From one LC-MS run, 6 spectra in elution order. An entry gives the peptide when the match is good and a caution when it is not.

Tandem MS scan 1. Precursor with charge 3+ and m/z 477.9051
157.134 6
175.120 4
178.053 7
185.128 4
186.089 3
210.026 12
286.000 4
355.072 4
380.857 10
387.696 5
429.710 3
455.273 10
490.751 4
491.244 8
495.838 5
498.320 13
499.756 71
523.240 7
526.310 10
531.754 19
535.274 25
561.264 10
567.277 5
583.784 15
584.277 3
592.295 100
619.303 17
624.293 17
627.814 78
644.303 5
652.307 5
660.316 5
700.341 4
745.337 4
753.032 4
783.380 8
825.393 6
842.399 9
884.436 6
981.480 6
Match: unassigned

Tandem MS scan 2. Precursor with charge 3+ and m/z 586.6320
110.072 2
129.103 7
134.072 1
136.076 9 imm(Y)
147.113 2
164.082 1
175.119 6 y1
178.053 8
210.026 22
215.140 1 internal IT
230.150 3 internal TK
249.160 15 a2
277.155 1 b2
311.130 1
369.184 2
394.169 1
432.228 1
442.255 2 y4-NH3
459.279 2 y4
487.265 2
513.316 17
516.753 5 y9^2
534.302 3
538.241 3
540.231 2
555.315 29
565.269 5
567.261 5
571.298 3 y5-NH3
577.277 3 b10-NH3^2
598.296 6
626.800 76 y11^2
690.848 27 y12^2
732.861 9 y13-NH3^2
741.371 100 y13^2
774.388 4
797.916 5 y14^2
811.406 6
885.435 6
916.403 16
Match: YITKGYVSEEEAGRR
Match probability: 99%
PTMs: none
Matched intensity: 64%
Backbone bonds with an ion: 7 of 14

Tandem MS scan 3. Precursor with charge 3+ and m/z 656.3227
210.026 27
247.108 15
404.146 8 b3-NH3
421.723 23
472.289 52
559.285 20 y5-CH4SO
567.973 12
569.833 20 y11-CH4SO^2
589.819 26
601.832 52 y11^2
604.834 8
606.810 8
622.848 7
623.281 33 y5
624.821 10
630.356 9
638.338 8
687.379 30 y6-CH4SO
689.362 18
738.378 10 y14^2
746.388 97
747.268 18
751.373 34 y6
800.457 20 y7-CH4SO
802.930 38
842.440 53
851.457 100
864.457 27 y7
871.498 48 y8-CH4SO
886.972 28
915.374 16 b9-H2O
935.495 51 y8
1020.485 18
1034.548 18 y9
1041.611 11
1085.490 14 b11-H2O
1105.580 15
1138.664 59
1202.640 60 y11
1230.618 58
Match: QYEADSAPAVALKATM(ox)ER
Match probability: 90%
PTMs: oxidation on M16
Matched intensity: 39%
Backbone bonds with an ion: 7 of 17

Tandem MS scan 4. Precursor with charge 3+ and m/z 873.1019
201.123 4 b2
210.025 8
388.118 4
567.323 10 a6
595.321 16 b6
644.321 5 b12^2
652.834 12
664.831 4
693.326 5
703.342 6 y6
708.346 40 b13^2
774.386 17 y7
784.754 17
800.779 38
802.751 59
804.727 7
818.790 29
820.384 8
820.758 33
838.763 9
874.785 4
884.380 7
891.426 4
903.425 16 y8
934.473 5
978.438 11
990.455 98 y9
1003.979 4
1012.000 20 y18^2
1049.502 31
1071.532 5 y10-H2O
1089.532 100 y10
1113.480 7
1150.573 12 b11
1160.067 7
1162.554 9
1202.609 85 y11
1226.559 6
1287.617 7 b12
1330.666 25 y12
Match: SLVTGHPEIDTHQIVSEANQQSAR
Match probability: 90%
PTMs: none
Matched intensity: 59%
Backbone bonds with an ion: 10 of 23

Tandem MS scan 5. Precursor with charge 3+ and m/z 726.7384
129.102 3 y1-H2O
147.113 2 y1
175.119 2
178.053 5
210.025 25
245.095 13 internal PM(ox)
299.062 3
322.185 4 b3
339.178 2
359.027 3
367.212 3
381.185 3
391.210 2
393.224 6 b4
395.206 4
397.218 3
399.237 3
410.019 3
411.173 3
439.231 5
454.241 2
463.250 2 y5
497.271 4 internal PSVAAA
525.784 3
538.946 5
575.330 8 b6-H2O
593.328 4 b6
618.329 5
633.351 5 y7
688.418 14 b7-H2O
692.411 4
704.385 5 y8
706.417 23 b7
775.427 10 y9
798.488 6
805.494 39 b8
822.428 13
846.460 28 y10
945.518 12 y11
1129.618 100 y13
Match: LAHAVTLVPM(ox)PSVAAAGLAASSK
Match probability: 99%
PTMs: oxidation on M10
Matched intensity: 72%
Backbone bonds with an ion: 13 of 22

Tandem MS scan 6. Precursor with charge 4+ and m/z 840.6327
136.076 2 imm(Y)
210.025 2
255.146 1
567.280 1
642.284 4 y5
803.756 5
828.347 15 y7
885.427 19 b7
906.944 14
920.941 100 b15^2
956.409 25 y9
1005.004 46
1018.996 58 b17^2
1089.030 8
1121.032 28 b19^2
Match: EQGLRWDENWREVAAPVM(ox)GYGAGETEQQH
Match probability: 90%
PTMs: oxidation on M18
Matched intensity: 76%
Backbone bonds with an ion: 7 of 28

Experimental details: Sample from Chlamydomonas reinhardtii. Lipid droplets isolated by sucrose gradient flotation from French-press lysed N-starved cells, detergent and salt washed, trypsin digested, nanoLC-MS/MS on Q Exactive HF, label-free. Experimental condition: material: isolated lipid droplets; treatment: nitrogen starvation; genotype: wild type. Protease for the digest: trypsin. The mass spectrometer was Q Exactive HF.